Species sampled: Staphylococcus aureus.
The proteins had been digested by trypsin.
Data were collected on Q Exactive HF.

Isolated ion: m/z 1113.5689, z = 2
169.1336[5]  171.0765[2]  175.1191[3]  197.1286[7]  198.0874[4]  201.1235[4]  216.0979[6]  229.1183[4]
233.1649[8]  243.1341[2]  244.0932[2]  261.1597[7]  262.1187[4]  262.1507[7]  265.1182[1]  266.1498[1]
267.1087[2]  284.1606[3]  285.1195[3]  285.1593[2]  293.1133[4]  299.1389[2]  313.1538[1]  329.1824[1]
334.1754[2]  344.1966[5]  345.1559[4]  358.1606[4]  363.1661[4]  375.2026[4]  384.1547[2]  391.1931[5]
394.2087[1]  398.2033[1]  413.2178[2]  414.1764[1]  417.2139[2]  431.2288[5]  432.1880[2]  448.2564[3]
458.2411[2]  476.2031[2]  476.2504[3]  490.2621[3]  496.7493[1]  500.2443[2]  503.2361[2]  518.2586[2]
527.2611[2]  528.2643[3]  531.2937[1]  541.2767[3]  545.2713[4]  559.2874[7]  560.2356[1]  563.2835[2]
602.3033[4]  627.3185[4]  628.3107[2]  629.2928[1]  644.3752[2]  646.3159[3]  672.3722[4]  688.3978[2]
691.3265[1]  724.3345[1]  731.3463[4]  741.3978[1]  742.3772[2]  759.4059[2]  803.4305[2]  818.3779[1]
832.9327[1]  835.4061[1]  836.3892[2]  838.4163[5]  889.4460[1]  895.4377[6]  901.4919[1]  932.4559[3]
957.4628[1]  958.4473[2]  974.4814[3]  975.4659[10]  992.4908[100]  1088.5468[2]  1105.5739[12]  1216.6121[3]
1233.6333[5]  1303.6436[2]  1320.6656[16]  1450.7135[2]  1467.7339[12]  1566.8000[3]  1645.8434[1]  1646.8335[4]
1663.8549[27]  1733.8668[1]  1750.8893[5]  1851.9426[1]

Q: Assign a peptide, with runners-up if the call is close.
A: LFNTSPVFSQIPGPNHVESR, 99%

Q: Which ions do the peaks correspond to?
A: 169.1336: internal PV-CO; 175.1191: y1; 197.1286: internal PV; 198.0874: internal NT-H2O; 201.1235: internal VE-CO; 216.0979: internal NT; 229.1183: internal VE; 233.1649: a2; 261.1597: b2; 262.1187: internal FN; 262.1507: y2; 266.1498: internal SPV-H2O; 284.1606: internal SPV; 329.1824: internal SQI; 334.1754: internal VFS; 344.1966: internal PVF; 345.1559: internal FNT-H2O; 363.1661: internal FNT; 375.2026: b3; 391.1931: y3; 431.2288: internal SPVF; 448.2564: a4; 458.2411: b4-H2O; 476.2504: b4; 490.2621: y4; 503.2361: internal PGPNH; 545.2713: b5-H2O; 559.2874: internal PVFSQ; 563.2835: b5; 602.3033: internal PGPNHV; 627.3185: y5; 672.3722: internal PVFSQI; 724.3345: y6-NH3; 741.3978: b7-H2O; 742.3772: b7-NH3; 759.4059: b7; 838.4163: y7; 889.4460: b8-NH3; 895.4377: y8; 974.4814: y9-H2O; 975.4659: y9-NH3; 992.4908: y9; 1088.5468: y10-NH3; 1105.5739: y10; 1233.6333: y11; 1303.6436: y12-NH3; 1320.6656: y12; 1450.7135: y13-NH3; 1467.7339: y13; 1566.8000: y14; 1645.8434: y15-H2O; 1646.8335: y15-NH3; 1663.8549: y15; 1733.8668: y16-NH3; 1750.8893: y16; 1851.9426: y17

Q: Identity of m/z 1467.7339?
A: At m/z 1467.7339: y13, corresponding to the last 13 residues (FSQIPGPNHVESR), charge 1+.

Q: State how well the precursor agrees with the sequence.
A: We calculate m/z 1113.5687, so the error is +0.1 ppm.

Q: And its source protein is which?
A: 6-phosphogluconate dehydrogenase, decarboxylating (G0Z46_12745, A0A6G4QI60), residues 277 to 296; the same sequence is also encoded elsewhere (other genes: 1).